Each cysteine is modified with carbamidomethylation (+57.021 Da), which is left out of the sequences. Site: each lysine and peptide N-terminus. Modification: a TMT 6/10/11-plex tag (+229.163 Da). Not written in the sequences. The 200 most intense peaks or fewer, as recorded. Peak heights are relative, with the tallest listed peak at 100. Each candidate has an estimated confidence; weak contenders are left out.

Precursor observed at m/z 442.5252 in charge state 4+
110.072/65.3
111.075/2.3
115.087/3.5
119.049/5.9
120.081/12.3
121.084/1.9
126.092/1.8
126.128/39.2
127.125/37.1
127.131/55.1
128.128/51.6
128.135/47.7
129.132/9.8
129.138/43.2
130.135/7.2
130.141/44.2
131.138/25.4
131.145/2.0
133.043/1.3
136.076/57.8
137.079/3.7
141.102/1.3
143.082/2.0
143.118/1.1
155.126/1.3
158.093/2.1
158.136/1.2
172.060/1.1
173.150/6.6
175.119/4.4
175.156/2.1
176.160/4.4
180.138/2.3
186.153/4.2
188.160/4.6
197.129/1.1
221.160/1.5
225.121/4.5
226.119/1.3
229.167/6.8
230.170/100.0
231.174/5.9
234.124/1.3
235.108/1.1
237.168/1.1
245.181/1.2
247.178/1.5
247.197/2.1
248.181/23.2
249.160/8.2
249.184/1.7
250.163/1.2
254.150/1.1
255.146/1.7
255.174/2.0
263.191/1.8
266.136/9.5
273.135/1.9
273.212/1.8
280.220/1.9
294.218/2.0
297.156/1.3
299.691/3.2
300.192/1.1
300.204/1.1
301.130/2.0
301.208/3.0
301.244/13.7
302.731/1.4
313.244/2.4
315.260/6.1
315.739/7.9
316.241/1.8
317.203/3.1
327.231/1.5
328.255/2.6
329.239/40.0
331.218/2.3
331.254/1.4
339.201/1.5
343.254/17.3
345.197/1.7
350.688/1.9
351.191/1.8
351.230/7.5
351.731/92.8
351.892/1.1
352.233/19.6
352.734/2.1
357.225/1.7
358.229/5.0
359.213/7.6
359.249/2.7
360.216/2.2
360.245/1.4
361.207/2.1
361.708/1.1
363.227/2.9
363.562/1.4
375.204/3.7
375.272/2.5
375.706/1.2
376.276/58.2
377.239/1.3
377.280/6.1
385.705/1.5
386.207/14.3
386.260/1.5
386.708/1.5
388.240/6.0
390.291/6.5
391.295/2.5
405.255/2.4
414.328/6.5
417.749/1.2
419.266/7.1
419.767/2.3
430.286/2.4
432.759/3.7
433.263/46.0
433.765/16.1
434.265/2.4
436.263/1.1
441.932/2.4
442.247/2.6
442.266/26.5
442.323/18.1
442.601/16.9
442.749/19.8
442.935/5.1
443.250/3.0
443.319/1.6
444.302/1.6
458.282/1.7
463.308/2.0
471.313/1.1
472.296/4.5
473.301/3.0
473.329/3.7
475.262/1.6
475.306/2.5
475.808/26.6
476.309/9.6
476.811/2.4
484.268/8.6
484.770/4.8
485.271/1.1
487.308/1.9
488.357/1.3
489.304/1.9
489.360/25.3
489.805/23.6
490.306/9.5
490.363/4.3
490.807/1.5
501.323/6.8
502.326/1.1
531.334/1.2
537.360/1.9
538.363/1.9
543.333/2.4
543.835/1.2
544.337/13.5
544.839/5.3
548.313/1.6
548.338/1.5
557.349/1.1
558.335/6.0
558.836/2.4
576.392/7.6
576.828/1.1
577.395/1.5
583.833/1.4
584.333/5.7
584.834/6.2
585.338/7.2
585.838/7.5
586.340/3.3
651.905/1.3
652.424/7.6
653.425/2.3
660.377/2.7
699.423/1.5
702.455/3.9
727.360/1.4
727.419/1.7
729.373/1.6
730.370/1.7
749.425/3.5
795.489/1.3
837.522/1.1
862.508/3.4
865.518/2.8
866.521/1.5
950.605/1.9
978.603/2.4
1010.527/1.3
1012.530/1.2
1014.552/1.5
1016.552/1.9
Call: KDYLHYIK [firm]
Elemental formula: C76[13C]12H138N15[15N]3O19; Backbone bonds with an ion: 7 of 7; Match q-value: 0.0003; Neutral mass: 1766.072 Da; Order taken from the database: none
Peak identities: whole tag (230.170), b2(2+) (351.731), imm. H (110.072), y1 (376.276), imm. Y (136.076), reporter ion (127.131), reporter ion (128.128), reporter ion (128.135), b3(2+) (433.263), reporter ion (130.141), reporter ion (129.138), reporter ion (126.128), reporter ion (127.125), reporter ion (131.138), y2 (489.360), b4(2+) (489.805), b2(2+) isotope (352.233), b3(2+) isotope (433.765), reporter ion (129.132), b4(2+) isotope (490.306), y3 (652.424), reporter ion (130.135), y1 isotope (377.280), b5(2+) (558.335), whole tag isotope (231.174), y2 isotope (490.363), b2 (702.455), imm. Y isotope (137.079), b3 (865.518), y1-NH3 (359.249), b4 (978.603), b3(2+) 2nd isotope (434.265), b5(2+) isotope (558.836), imm. H isotope (111.075), y3 isotope (653.425), b2(2+) 2nd isotope (352.734), b1(2+) (294.218), reporter ion (131.145), internal HY (301.130), internal HY-CO (273.135), a4 (950.605), b4(2+) 2nd isotope (490.807), b3 isotope (866.521), y2(2+) (245.181), a3 (837.522)

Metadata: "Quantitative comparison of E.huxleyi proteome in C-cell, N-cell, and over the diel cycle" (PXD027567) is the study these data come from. Sample from Emiliania huxleyi. The proteins had been digested by trypsin. MS2 spectra: HCD, acquired on Q Exactive HF.